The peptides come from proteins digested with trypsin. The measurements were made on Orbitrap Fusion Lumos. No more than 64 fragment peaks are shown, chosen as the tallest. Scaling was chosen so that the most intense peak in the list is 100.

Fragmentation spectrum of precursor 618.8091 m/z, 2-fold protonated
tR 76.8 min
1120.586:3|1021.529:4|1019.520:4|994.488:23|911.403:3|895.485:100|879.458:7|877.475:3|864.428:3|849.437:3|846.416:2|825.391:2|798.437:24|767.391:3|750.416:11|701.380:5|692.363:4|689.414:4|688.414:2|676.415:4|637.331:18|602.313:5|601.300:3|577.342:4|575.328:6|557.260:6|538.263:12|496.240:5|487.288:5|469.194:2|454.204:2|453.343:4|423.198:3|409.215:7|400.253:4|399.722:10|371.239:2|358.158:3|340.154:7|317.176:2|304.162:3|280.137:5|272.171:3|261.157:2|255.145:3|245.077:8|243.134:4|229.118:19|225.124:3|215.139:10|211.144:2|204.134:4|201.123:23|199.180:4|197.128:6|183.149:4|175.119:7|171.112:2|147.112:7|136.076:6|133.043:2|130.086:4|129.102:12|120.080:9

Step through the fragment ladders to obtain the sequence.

The 2+ precursor ion, m/z 618.8091, has neutral mass 1235.604 Da.

y-ion series, C-terminus onward, starting at 19.018 (water plus a proton):
y1 175.119: +156.101 = R
y3 409.215: +234.096 = a gap that could be A + Y, or F + S, or H + P
y4 538.263: +129.048 = E
y5 637.331: +99.068 = V
y6 750.416: +113.085 = L/I
y7 879.458: +129.042 = E
y8 994.488: +115.030 = D
End of the y ladder to MH+: 242.12 = a gap that could be E + L/I, or K + N

b series read N-terminus first; origin at a proton (1.007):
b2 243.134: +242.127 = a gap that could be E + L/I, or K + N
b3 358.158: +115.024 = D

So far the sequence reads [242.127 Da]DELVE[234.096 Da]R, with masses in place of the unread parts. Each L may be isoleucine.

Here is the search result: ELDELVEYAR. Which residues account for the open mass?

242.127: EL, 242.127 by calculation
234.096: YA, 234.100 by calculation
Whole peptide: calculated 1235.603 Da, measured 1235.604.

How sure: 99%
Assigned peaks:
994.49: y8
637.33: y5
538.26: y4
750.42: y6
215.14: a2
175.12: y1
409.22: y3
340.15: b3-H2O
879.46: y7
136.08: imm Y
243.13: b2
225.12: b2-H2O
358.16: b3
469.19: b4-H2O
Looks chimeric with: DILPPVDSPVGK, charge 2, m/z 618.85; its peaks: y1 147.11, y2 204.13, b2 229.12, y4 400.25, y5 487.29, y6 602.31, y7 701.38, y8 798.44, y9 895.49